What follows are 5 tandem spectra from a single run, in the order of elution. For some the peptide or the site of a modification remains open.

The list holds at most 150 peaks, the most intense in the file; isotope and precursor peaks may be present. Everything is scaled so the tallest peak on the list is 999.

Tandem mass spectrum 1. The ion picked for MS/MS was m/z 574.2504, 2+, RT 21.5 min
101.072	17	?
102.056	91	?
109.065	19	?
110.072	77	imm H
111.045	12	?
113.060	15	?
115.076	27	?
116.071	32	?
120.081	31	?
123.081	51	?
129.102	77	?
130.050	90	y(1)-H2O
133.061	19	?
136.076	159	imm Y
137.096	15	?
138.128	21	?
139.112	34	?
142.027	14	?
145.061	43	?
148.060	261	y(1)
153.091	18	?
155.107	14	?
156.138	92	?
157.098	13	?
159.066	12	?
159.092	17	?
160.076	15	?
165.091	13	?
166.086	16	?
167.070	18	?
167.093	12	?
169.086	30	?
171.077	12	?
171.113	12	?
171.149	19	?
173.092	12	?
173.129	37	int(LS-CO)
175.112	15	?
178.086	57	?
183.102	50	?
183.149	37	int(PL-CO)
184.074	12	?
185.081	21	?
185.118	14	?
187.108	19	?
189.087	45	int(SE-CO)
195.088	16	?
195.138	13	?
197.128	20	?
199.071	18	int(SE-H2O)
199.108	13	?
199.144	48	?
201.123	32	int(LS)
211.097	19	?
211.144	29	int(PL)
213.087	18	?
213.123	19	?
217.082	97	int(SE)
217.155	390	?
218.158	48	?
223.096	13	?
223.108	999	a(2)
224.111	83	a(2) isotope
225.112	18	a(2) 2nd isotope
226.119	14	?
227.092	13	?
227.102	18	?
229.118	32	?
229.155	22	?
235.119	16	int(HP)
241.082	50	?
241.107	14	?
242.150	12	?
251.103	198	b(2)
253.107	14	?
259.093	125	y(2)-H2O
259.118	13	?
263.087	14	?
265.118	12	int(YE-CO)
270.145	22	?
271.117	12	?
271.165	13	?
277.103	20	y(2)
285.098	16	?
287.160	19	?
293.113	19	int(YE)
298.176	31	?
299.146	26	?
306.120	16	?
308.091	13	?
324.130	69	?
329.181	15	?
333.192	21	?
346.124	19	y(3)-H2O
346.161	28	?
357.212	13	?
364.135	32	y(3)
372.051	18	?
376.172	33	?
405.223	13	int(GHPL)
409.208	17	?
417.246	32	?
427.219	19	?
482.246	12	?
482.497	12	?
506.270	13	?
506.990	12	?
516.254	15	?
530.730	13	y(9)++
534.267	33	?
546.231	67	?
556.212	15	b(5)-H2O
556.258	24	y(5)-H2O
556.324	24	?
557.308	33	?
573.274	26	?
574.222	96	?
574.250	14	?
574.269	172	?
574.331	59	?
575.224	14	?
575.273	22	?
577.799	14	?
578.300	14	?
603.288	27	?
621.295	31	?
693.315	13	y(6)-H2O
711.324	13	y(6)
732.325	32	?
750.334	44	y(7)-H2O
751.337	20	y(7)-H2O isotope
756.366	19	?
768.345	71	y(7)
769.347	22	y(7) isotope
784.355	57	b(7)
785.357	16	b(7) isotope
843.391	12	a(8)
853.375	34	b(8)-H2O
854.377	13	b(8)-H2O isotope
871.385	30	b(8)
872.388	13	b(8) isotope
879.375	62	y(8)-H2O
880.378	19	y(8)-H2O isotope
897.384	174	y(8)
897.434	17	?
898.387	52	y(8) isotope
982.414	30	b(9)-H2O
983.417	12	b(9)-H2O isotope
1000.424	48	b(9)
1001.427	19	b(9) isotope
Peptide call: SYEGHPLSEE
P(correct): 90%
Close rivals: n/a
Error: +2.9 ppm | Bonds covered: 7 of 9 | Organism: Mus musculus

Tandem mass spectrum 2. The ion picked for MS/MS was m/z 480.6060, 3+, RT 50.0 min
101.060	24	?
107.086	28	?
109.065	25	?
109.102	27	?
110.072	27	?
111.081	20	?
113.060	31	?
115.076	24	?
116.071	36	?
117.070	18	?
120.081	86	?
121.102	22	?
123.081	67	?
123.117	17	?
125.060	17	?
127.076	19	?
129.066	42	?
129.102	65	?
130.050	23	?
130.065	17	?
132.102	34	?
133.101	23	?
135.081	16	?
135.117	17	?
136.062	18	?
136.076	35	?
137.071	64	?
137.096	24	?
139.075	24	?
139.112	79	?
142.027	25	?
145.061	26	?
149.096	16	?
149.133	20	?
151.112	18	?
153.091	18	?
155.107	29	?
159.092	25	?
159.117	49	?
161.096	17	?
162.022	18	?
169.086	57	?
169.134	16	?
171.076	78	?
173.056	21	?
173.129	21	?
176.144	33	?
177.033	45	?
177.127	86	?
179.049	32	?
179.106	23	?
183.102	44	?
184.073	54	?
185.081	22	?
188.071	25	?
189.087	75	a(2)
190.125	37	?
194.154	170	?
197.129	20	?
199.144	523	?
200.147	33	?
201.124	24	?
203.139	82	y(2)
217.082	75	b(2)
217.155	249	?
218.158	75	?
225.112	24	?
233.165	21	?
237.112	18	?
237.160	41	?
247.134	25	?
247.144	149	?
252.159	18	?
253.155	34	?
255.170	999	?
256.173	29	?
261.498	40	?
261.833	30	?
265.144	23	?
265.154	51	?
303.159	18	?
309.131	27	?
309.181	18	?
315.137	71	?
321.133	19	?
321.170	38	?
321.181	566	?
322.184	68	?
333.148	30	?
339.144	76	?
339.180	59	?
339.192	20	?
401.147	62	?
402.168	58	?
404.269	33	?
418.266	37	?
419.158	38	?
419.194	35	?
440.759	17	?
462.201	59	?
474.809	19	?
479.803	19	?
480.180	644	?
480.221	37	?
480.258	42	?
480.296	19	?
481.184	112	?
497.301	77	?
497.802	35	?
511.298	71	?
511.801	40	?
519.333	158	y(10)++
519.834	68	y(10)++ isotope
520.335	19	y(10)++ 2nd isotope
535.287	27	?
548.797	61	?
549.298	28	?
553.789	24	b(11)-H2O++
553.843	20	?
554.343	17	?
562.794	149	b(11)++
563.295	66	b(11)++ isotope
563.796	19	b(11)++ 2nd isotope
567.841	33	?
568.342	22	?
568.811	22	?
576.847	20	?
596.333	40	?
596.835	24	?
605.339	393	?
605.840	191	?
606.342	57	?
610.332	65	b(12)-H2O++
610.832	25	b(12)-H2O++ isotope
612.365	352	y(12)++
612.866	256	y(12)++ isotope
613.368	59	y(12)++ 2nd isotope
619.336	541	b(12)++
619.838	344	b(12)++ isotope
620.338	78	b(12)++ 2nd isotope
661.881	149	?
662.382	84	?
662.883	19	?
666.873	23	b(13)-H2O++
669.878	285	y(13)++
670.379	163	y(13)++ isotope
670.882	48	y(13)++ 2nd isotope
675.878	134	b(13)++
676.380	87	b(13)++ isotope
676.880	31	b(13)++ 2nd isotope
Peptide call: TDGEPRARLGALLA
P(correct): 90%
Close rivals: n/a
Error: +4.8 ppm | Bonds covered: 6 of 13 | Organism: Mus musculus

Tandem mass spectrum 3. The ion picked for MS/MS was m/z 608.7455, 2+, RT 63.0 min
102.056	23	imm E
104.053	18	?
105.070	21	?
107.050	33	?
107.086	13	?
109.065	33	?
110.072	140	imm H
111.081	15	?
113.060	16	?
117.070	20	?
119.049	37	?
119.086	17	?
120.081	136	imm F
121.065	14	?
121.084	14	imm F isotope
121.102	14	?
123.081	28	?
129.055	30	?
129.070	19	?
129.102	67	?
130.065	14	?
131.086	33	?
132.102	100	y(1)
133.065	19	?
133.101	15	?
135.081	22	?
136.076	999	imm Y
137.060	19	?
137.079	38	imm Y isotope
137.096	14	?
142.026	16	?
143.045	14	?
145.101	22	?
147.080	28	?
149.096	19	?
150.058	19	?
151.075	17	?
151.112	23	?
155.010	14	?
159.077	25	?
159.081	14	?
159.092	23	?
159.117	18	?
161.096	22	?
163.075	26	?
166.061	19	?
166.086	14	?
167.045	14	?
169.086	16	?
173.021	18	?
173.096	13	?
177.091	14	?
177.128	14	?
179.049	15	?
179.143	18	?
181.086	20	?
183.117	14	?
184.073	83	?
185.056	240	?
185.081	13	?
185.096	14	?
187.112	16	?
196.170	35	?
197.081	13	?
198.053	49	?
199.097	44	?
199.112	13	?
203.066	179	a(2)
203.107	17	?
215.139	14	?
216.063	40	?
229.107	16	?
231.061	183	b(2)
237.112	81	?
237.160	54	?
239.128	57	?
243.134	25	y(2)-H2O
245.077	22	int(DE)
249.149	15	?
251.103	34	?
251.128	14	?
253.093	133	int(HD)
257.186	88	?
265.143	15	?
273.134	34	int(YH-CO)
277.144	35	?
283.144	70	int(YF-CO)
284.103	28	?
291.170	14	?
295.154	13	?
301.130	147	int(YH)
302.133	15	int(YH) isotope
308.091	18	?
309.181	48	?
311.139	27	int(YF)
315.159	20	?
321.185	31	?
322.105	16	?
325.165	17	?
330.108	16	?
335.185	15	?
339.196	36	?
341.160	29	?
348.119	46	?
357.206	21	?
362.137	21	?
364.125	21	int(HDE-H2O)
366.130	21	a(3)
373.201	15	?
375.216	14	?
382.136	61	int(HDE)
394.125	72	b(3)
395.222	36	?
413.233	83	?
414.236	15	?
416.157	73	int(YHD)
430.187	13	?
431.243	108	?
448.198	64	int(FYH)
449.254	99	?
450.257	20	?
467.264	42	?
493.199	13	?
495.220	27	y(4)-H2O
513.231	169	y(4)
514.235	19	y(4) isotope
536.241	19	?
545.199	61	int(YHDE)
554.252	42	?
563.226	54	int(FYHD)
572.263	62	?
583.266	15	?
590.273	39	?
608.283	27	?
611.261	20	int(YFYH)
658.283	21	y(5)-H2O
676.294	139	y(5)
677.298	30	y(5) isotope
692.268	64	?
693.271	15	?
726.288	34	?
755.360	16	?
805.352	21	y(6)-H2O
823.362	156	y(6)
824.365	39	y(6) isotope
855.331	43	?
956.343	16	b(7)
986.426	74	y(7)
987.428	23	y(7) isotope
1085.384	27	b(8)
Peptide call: DDYFYHDEL
P(correct): 95%
Close rivals: n/a
Error: +3.6 ppm | Bonds covered: 6 of 8 | Organism: Mus musculus

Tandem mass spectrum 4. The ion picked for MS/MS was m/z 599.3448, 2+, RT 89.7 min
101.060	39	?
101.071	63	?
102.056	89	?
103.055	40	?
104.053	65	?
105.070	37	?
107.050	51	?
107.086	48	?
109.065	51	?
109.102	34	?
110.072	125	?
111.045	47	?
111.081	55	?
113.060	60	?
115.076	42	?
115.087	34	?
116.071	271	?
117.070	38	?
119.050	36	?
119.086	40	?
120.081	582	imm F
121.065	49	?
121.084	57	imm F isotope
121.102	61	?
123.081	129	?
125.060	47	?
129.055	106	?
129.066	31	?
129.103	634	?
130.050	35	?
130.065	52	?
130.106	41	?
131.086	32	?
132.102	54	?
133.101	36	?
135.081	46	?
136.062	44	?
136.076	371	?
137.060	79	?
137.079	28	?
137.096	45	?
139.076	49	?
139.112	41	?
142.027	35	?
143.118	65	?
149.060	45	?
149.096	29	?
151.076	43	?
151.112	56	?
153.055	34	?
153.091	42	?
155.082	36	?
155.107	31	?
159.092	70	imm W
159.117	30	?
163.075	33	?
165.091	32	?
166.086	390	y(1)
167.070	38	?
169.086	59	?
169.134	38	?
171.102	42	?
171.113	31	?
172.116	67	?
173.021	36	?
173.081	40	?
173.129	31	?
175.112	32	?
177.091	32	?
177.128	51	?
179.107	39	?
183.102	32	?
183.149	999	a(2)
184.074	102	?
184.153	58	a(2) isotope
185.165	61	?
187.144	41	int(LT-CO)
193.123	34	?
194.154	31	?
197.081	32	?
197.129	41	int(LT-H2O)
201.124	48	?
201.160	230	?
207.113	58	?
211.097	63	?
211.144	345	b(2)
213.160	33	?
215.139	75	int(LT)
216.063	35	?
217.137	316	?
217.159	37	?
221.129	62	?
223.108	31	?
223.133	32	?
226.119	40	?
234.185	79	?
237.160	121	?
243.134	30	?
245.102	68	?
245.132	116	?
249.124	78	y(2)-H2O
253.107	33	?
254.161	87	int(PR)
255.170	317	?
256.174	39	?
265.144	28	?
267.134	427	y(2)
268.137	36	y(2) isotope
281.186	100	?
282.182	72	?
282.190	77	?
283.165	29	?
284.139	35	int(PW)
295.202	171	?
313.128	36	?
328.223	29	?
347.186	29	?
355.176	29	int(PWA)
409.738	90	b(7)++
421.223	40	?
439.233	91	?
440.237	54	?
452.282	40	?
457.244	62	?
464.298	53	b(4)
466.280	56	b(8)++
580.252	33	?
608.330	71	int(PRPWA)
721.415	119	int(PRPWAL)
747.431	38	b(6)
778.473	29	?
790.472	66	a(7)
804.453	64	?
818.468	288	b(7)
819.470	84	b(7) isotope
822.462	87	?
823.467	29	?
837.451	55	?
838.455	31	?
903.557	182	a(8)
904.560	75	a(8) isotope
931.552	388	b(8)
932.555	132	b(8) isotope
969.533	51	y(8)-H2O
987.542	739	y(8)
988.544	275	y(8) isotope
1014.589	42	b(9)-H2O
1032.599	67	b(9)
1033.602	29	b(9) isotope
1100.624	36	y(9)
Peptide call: PLPRPWALTF
P(correct): 98%
Close rivals: n/a
Error: +3.7 ppm | Bonds covered: 7 of 9 | Organism: Mus musculus

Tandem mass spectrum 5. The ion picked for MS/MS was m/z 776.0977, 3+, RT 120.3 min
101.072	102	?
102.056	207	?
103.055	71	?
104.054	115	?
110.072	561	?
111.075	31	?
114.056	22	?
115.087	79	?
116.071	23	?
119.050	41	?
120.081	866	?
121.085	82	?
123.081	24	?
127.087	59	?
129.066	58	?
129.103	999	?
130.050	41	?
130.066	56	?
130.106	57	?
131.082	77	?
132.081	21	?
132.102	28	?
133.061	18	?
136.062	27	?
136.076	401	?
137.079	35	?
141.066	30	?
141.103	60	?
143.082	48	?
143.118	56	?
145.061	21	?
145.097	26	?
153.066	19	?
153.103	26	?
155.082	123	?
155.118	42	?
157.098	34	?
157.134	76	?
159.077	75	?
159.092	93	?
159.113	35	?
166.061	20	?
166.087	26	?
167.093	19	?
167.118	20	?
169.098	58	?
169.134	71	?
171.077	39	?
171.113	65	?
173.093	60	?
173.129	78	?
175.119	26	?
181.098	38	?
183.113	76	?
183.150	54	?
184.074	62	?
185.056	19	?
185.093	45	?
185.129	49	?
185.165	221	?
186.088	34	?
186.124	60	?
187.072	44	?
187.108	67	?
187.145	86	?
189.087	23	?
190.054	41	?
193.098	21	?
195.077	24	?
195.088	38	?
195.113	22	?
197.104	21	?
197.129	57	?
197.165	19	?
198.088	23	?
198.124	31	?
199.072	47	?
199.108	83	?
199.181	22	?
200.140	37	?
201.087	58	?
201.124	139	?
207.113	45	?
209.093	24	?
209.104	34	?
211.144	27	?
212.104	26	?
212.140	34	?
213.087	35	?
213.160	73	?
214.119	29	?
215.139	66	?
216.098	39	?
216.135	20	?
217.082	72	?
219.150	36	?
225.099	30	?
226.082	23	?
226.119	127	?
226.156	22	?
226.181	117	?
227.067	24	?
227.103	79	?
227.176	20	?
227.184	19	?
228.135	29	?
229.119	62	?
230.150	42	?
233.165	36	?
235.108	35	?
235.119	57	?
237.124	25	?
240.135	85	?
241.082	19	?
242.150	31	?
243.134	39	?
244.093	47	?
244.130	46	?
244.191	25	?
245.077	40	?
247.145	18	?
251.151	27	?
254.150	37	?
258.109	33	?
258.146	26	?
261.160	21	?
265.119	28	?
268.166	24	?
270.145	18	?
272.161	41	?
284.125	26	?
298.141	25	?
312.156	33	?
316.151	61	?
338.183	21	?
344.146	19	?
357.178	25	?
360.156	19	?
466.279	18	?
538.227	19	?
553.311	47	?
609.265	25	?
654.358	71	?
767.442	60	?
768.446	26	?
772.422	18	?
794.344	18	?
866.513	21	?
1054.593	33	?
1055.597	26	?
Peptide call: unassigned

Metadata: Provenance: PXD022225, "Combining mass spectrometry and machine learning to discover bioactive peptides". The sample was obtained from Mus musculus. Sample conditions: material: brain; strain: C57BL/KS; genotype: Lepr db/+; health: lean control; time: age 15 weeks. Peptides analyzed as is, no protease digest. Fragmented using HCD.